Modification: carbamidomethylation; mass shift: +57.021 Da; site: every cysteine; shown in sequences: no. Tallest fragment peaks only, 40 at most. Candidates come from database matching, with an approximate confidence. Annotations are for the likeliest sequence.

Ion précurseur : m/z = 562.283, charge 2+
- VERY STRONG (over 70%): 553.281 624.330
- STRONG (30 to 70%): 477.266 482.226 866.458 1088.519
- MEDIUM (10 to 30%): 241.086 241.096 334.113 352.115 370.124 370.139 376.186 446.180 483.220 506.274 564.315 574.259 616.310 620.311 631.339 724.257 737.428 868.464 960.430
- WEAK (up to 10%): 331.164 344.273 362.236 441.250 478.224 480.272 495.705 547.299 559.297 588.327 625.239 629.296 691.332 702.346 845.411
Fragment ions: 362.236 -> y3+, 477.266 -> y4+, 624.330 -> y5+, 737.428 -> y6+, 866.458 -> y7+, 241.086 -> b2-NH3+, 370.124 -> b3-NH3+, 482.226 -> b4-H2O+, 629.296 -> b5-H2O+, 960.430 -> b8-NH3+, 553.281 -> p-H2O++, 376.186 -> internal LFD, 478.224 -> internal FDSK
Peptide call: EQELFDSKK
Posterior probability: 99%
Not ruled out: none
PTMs: none
Chemical formula: C49H78N12O18
Bond coverage: 5 of 8
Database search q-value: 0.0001
Precursor neutral mass: 1122.551 Da
Residues the ladder does not order: E1-Q2, S7-K9

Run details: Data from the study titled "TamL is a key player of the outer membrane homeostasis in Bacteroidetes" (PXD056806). The origin of the sample is Flavobacterium johnsoniae. Experimental condition: medium: CYE medium. Protease for the digest: trypsin. For these measurements the instrument was timsTOF Pro.